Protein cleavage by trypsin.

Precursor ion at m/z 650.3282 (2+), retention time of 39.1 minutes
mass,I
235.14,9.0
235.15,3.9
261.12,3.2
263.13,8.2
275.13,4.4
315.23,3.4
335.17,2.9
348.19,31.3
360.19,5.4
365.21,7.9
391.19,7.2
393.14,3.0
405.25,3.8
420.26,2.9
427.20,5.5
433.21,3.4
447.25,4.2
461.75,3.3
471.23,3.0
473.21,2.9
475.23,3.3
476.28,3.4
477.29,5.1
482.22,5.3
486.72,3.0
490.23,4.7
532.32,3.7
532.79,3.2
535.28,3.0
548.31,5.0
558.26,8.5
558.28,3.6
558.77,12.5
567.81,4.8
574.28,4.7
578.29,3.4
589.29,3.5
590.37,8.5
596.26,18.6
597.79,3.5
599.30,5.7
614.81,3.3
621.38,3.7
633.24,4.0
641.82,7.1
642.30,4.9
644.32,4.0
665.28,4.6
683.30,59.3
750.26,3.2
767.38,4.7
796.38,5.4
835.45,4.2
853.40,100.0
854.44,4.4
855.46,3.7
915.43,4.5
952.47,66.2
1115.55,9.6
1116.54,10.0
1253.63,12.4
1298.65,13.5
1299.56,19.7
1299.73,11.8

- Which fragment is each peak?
  482.22 [y4] | 596.26 [y5] | 683.30 [y6] | 796.38 [y7] | 853.40 [y8] | 427.20 [y8^2] | 952.47 [y9] | 1115.55 [y10] | 558.28 [y10^2] | 614.81 [y11^2] | 348.19 [b3] | 447.25 [b4] | 665.28 [y6-18] | 641.82 [precursor-17^2] | 393.14 [internal NYD]

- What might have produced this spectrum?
  ALYVGLSNYDGK
Assignment confidence: secure, 99%

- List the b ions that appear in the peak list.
  b3 and b4.